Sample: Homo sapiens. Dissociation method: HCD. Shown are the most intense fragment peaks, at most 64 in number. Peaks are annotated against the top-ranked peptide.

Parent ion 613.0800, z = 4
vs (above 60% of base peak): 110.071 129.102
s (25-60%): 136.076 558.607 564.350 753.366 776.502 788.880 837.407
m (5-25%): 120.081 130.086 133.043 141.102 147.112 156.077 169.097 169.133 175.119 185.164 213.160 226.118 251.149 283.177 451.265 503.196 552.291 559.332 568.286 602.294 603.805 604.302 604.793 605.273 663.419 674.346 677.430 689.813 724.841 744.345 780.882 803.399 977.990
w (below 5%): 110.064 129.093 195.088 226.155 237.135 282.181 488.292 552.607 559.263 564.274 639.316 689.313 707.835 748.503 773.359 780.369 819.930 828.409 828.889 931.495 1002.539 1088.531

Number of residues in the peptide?
Peptide length = 24 residues.

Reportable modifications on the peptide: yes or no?
No, there is none to report.

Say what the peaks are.
147.112	y1 +K
488.292	y4 +ANR
559.332	y5 +A
803.399	y7 +ED
931.495	y8 +K
1002.539	y9 +A
552.291	y10^2+ +T
724.841	y13^2+ +TED
753.366	y14^2+ +G
788.880	y15^2+ +A
837.407	y16^2+ +P
558.607	y16^3+
977.990	y19^2+ +PAL
213.160	b2 +VL
663.419	b7
776.502	b8 +L
129.102	y1-18
130.086	y1-17
780.369	y15-17^2+
828.409	y16-18^2+
828.889	y16-17^2+
185.164	a2
748.503	a8
141.102	PA-28 internal
169.097	PA internal
226.118	PAG internal
226.155	PK internal
282.181	PAL internal
283.177	GPK internal

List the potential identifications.
VLGPKPALPAGTEDTAKEDAANRK (near certain, 99%)

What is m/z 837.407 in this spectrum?
m/z: 837.407 | Ion: y16^2+ | Description: the last 16 residues (PAGTEDTAKEDAANRK), charge 2+

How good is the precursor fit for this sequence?
Referenced to the computed m/z of 613.0816, the error is -2.6 ppm.

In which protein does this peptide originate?
Gelsolin (GSN, P06396), residues 273 to 296.

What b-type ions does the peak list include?
b2, b7 and b8.